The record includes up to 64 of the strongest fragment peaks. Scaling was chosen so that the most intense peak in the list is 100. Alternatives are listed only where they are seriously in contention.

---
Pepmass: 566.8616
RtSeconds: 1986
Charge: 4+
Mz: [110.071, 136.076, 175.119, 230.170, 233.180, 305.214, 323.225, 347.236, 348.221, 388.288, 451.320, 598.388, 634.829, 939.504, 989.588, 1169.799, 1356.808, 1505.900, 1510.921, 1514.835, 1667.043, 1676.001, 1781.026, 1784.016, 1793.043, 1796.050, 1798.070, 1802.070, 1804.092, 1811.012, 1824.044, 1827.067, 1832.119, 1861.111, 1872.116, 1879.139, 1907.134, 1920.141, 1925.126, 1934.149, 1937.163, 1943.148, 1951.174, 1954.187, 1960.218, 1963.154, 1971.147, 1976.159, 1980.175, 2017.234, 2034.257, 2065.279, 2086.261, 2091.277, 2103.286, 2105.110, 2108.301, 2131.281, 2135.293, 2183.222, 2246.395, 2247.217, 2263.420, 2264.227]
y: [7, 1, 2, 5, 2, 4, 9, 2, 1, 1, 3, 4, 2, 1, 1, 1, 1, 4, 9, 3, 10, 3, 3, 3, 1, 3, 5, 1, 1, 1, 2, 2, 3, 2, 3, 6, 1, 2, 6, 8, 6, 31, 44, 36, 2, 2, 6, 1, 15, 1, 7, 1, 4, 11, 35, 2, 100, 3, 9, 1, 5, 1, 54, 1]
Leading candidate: [TMTpro]-K[TMTpro]K[TMTpro]RPEDFK[TMTpro] - fairly high, 90%
Modified residues: a TMTpro tag on the N-terminus, a TMTpro tag on K1, a TMTpro tag on K2 and a TMTpro tag on K8; Molecular formula: C79[13C]28H178N18[15N]8O25; Theoretical neutral mass: 2263.4159 Da; Share of listed intensity explained: 4%; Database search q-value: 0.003; Protein's organism: Rattus norvegicus; Order not shown by the fragments: K1-R3, P4-D6
Peak annotations: {"y1": 451.320, "y2": 598.388, "y5": 939.504, "b6": 1667.043, "cleaved tag": 305.214}

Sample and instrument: Sample from Rattus norvegicus. Recorded for this sample: material: hippocampus; time: young adult (8 weeks old at start); tmt mix: ethanol gavage and water gavage rats; fraction: 20. Digestion protease: trypsin. Acquired on Q Exactive HF.